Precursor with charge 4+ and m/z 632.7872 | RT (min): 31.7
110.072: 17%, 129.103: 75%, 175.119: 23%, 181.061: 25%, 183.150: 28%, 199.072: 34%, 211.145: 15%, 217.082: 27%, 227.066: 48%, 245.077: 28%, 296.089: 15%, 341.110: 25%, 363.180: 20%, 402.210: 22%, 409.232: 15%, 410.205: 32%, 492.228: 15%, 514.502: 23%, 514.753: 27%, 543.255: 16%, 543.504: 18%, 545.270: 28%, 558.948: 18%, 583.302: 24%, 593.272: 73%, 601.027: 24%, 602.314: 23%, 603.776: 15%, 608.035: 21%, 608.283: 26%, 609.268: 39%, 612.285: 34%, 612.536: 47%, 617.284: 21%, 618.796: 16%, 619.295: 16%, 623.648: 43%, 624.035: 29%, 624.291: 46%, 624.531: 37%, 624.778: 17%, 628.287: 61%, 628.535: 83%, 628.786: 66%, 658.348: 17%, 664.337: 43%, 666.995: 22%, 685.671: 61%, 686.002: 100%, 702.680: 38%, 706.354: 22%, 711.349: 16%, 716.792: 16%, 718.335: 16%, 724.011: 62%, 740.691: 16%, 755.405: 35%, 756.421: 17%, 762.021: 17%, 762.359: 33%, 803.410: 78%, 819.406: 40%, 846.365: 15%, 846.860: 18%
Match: EDNDGEGHARPQSGM[Oxidation]KPLTEGMR (confident, 98%)
Mods: oxidation on M15
Precursor mass error: +0.7 ppm
Bonds covered: 11 of 22
Protein: Diphthine methyltransferase (DPH7, Q9BTV6)
Peak identities: 110.072 = immonium H; 175.119 = y1; 217.082 = a2; 227.066 = b2-18; 245.077 = b2; 341.110 = b3-18; 363.180 = y3; 402.210 = y7^2; 492.228 = y4; 558.948 = y15^3; 593.272 = y5; 623.648 = y17^3; 628.287 = precursor-18^4; 628.535 = precursor-17^4; 628.786 = precursor-17^4 isotope; 685.671 = y19^3; 686.002 = y19^3 isotope; 706.354 = y6; 716.792 = b14-18^2; 724.011 = y20^3; 762.021 = y21^3; 762.359 = y21^3 isotope; 803.410 = y7

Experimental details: The material is from Homo sapiens. Protease used: trypsin. Fragmentation method: HCD.